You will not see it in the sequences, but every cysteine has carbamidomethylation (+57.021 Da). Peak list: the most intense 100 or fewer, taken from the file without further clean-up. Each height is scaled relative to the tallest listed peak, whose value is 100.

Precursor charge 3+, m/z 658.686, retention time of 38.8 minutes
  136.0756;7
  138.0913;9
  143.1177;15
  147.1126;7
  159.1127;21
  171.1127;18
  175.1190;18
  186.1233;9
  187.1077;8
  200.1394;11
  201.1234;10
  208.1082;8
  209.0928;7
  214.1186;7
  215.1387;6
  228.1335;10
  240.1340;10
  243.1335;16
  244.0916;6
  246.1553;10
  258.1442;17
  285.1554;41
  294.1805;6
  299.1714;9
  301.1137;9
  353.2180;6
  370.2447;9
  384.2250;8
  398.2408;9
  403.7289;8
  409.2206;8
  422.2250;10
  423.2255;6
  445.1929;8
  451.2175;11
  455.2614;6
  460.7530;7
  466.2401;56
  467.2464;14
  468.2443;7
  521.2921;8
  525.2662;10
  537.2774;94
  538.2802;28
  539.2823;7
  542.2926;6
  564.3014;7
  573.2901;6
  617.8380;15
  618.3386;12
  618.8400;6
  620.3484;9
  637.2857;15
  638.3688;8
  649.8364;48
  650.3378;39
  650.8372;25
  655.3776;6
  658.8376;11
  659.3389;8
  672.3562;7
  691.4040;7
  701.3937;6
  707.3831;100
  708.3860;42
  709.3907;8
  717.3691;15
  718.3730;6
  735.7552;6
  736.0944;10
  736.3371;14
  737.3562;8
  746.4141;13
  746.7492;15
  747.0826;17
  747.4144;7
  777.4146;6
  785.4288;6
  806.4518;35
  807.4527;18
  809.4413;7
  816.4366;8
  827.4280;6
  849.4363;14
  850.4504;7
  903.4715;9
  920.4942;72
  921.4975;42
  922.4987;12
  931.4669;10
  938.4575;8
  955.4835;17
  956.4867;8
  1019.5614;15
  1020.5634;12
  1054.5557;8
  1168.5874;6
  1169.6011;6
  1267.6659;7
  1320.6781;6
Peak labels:
175.1190 → y1
246.1553 → y2
409.2206 → y3
466.2401 → y4
537.2774 → y5
707.3831 → y6
806.4518 → y7
403.7289 → y7²⁺
920.4942 → y8
460.7530 → y8²⁺
1019.5614 → y9
171.1127 → b2
285.1554 → b3
398.2408 → b4
455.2614 → b5
542.2926 → b6
655.3776 → b7
827.4280 → b9
955.4835 → b10
1054.5557 → b11
1168.5874 → b12
1267.6659 → b13
903.4715 → y8-NH3
525.2662 → b6-NH3
938.4575 → b10-NH3
143.1177 → a2
370.2447 → a4
186.1233 → int(VN-CO)
200.1394 → int(NL-CO)
201.1234 → int(SL)
214.1186 → int(VN)
228.1335 → int(NL)
240.1340 → int(LGS-H2O)
244.0916 → int(DQ)
258.1442 → int(LGS)
299.1714 → int(ANL)
301.1137 → int(GDQ)
384.2250 → int(NVK(ac))
136.0756 → imm(Y)
467.2464 → y4 M+1
538.2802 → y5 M+1
539.2823 → y5 M+2
708.3860 → y6 M+1
709.3907 → y6 M+2
807.4527 → y7 M+1
921.4975 → y8 M+1
922.4987 → y8 M+2
956.4867 → b10 M+1
1020.5634 → y9 M+1
1169.6011 → b12 M+1
Proposed peptides:
  VANLGSLGDQVNVK(ac)AGYAR - probable
PTMs: acetylation on K14
Theoretical neutral mass: 1973.0330 Da
Cleavages seen: 16 of 18
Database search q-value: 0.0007
Neutral mass: 1973.036 Da

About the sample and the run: Sample details: method: data-dependent acquisition. Digestion: trypsin. Fragmentation by HCD.